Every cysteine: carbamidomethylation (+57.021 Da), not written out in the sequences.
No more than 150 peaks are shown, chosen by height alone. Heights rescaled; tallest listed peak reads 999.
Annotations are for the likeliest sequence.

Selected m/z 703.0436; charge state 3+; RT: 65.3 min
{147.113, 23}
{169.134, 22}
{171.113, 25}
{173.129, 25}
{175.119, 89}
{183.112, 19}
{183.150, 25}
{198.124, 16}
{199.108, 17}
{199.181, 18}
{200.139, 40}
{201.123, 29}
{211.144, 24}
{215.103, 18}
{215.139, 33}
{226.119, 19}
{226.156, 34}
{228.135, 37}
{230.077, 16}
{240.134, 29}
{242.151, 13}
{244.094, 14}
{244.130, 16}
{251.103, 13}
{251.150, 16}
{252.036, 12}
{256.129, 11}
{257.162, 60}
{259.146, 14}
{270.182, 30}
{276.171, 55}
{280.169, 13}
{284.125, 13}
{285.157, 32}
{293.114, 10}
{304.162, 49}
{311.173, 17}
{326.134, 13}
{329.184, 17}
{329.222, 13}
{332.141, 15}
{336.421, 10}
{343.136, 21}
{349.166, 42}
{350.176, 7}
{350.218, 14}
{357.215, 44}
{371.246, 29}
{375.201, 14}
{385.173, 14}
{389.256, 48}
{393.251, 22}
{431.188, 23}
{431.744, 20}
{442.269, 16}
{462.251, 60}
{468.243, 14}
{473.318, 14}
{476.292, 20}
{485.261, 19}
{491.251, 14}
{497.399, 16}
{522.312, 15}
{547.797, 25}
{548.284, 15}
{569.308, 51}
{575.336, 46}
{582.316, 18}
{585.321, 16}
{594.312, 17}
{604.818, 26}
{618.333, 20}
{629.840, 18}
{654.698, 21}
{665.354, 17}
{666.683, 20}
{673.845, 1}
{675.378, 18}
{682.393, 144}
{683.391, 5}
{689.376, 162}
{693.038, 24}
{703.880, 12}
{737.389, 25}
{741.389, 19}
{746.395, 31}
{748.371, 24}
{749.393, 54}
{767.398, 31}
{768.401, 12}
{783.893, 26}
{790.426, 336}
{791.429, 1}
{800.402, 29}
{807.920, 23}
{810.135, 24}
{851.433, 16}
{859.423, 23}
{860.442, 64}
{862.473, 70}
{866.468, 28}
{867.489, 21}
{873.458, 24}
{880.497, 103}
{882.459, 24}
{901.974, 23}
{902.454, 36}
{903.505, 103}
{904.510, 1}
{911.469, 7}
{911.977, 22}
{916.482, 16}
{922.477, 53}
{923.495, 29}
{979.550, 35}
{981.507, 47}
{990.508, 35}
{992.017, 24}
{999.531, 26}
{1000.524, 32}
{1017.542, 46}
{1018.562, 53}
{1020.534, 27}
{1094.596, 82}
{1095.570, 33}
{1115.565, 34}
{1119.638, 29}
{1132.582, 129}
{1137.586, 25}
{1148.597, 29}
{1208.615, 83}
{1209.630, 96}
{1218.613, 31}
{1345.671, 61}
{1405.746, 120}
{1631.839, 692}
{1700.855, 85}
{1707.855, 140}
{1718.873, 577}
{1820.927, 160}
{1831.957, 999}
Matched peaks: 175.119 = y1, 304.162 = y2, 1405.746 = y12, 1631.839 = y14, 1718.873 = y15, 1831.957 = y16, 916.482 = y16++, 276.171 = b2, 389.256 = b3, 476.292 = b4, 1218.613 = y10-NH3, 1700.855 = y15-H2O, 851.433 = y15-NH3++, 259.146 = b2-NH3, 371.246 = b3-H2O, 741.389 = b7-H2O, 171.113 = int. GI, 173.129 = int. LS-CO, 183.112 = int. LS-H2O, 201.123 = int. LS, 242.151 = int. GIA, 284.125 = int. PEG, 468.243 = int. PEGIA
Candidates, best first: {"FKLSPEGIAIYAERVEER": 0.90}
Modifications: none
Elemental formula: C95H151N25O29
Mass error: -0.9 ppm
Bond coverage: 6 of 17
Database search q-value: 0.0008
Organism: Candida albicans
Neutral mass: 2106.109 Da
Order taken from the database: F1-K2, P5-E6, G7-E16

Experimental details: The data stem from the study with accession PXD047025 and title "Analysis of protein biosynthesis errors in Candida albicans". Derived from Candida albicans. Glass-bead lysis, then 12% SDS-PAGE with 8 gel fractions per lane and in-gel tryptic digestion. C18 nanoLC with a 92 min gradient on a Q Exactive, DDA top-10 HCD. Reinjections used exclusion lists of the most abundant peptides. enzyme=trypsin. The data come from Q Exactive.